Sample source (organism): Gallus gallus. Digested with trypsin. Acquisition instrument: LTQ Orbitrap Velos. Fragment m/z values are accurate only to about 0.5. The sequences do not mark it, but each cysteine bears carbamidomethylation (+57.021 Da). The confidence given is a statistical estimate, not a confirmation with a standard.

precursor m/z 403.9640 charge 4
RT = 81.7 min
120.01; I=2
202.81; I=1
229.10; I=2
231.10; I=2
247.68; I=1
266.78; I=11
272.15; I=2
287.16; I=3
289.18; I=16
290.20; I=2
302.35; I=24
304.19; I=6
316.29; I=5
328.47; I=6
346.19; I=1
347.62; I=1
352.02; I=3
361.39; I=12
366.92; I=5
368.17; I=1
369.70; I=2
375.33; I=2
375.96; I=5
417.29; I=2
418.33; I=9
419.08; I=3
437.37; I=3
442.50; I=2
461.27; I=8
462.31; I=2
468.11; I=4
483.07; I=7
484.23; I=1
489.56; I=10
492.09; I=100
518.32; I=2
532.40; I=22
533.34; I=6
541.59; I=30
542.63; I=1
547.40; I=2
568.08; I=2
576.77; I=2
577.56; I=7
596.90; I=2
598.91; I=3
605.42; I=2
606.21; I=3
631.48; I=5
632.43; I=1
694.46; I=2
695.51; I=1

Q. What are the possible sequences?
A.
1. FRIDVFRFAGDNR (very strong)

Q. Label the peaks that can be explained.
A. 289.18 [y2], 461.27 [y4], 418.33 [y7^2], 492.09 [y8^2], 598.91 [y10^2], 489.56 [y12^3], 304.19 [b2], 631.48 [b5], 316.29 [b5^2], 605.42 [b10^2], 266.78 [b4^2 or y5^2], 361.39 [y9^3 or b8^3], 532.40 [y5 or b4], 541.59 [y9^2 or b8^2], 462.31 [y4 13C], 632.43 [b5 13C]

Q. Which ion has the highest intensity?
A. The peak at m/z 492.09 is y8^2: the last 8 residues (FRFAGDNR), charge 2+.

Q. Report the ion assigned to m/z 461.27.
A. Assignment for m/z 461.27: y4, i.e. the last 4 residues (GDNR), charge 1+.